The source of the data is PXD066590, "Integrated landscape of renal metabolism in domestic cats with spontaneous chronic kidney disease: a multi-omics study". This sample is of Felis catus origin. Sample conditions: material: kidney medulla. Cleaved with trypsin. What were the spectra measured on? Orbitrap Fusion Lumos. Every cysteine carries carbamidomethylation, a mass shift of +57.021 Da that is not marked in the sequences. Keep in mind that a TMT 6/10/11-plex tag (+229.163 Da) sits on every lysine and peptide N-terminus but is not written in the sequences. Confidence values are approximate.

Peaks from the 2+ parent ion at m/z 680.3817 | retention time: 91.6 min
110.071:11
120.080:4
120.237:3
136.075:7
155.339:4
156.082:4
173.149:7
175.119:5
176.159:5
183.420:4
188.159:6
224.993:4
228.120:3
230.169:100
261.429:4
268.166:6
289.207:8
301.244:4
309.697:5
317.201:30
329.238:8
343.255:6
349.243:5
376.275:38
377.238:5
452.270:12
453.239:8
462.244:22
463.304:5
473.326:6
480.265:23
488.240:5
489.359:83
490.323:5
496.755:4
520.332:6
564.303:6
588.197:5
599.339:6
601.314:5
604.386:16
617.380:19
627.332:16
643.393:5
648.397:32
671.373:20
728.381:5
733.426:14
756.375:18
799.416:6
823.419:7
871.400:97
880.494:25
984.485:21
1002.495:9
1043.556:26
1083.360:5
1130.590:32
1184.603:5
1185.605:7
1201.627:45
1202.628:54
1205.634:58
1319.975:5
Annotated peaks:
- 120.080: imm(F)
- 136.075: imm(Y)
- 230.169: whole tag
- 289.207: a(1)
- 317.201: b(1)
- 376.275: y(1)
- 452.270: a(2)
- 480.265: b(2)
- 489.359: y(2)
- 599.339: a(3)
- 604.386: y(3)
- 627.332: b(3)
- 671.373: parent-H2O^2+
- 728.381: a(4)
- 733.426: y(4)
- 756.375: b(4)
- 871.400: b(5)
- 880.494: y(5)
- 984.485: b(6)
- 1043.556: y(6)
Leading candidate: SYFEDLK, probability 0.99
Precursor mass error: +0.1 ppm; Bond coverage: 6 of 6; Protein match: Phosphoglucomutase 2 (PGM2, A0ABI7YVM4); Protein positions: 228-234; Organism: Felis catus; Measured neutral mass: 1358.749 Da